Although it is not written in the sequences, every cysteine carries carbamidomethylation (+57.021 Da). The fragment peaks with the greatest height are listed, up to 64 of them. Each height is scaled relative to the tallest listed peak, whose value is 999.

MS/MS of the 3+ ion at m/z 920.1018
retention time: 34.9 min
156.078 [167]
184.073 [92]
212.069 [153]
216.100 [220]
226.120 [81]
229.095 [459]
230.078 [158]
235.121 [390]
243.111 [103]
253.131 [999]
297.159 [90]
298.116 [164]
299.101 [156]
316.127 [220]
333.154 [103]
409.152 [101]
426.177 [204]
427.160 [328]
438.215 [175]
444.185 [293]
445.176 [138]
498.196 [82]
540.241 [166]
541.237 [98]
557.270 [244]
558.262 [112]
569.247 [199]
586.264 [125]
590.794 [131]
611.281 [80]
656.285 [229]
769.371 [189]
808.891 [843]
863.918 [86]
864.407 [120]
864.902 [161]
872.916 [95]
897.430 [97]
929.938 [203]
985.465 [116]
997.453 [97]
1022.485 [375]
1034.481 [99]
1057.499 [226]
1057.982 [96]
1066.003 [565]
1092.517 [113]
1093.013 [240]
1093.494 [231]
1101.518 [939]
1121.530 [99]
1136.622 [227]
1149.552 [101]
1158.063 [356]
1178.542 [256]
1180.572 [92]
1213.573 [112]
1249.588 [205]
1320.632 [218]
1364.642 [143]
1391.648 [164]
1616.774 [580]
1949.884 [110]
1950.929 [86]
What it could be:
* NNSQIASGQNQPQAAAGSHQLSMGQPH	99%
Monoisotopic mass: 2757.2637 Da
Precursor error: +7.2 ppm
Intensity explained: 85%
Bond coverage: 22 of 26
Protein: Rho GTPase-activating protein 17 (ARHGAP17, Q68EM7)
Residues: 593-619
Measured neutral mass: 2757.284 Da
Order taken from the database: G8-Q9, P12-Q13, G24-Q25
Annotated peaks: y1 +H = 156.08, y2 +P = 253.13, y4 +GQ = 438.22, y5 +M = 569.25, y6 +S = 656.29, y7 +L = 769.37, y8 +Q = 897.43, y9 +H = 1034.48, y10 +S = 1121.53, y11 +G = 1178.54, y12 +A = 1249.59, y13 +A = 1320.63, y14 +A = 1391.65, y16 +PQ = 1616.77, y16++ = 808.89, y17++ +Q = 872.92, y18++ +N = 929.94, y20++ +GQ = 1022.49, y21++ +S = 1066.00, y22++ +A = 1101.52, y23++ +I = 1158.06, b2 +NN = 229.10, b3 +S = 316.13, b4 +Q = 444.19, b5 +I = 557.27, y2-H2O = 235.12, y17-H2O++ = 863.92, y17-NH3++ = 864.41, y19-NH3++ = 985.47, y21-NH3++ = 1057.50, y22-H2O++ = 1092.52, y22-NH3++ = 1093.01, y23-NH3++ = 1149.55, y24-NH3++ = 1213.57, b2-NH3 = 212.07, b3-H2O = 298.12, b3-NH3 = 299.10, b4-H2O = 426.18, b4-NH3 = 427.16, b5-NH3 = 540.24, b6-NH3 = 611.28, b10-NH3 = 997.45, b24-H2O++ = 1180.57, int(SQ) = 216.10, int(QP) = 226.12, int(QN) = 243.11, int(PQA) = 297.16, y17-NH3++ M+1 = 864.90

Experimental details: Species sampled: Homo sapiens. The technique used to fragment the peptides was HCD.